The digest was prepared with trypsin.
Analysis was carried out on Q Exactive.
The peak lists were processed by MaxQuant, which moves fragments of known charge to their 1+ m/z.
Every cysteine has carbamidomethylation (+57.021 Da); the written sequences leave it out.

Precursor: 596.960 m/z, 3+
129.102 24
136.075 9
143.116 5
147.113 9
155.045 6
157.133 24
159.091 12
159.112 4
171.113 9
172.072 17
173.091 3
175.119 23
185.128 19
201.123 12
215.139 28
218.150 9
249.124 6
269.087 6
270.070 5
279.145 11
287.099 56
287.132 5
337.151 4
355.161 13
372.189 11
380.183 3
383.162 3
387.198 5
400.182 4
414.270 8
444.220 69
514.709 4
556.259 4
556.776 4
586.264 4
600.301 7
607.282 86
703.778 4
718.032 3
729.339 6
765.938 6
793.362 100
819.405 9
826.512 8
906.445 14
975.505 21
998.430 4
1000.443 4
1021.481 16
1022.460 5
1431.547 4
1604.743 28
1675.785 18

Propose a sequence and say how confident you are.
* LAFEESHGVETLEEAK [high, 99%]

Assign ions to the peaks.
129.10 -> y1-H2O; 147.11 -> y1; 157.13 -> a2; 185.13 -> b2; 201.12 -> y2-NH3; 218.15 -> y2; 556.78 -> y10²⁺; 600.30 -> y11²⁺; 729.34 -> y13²⁺; 819.41 -> y7; 975.51 -> y9; 1604.74 -> y14; 1675.79 -> y15

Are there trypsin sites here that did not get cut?
None present.

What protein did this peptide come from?
(thale cress) hypothetical protein (AT9943_LOCUS3624, A0A7G2DZW6), residues 360 to 375; the same sequence is also encoded elsewhere (other genes: 2).

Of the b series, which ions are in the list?
b2.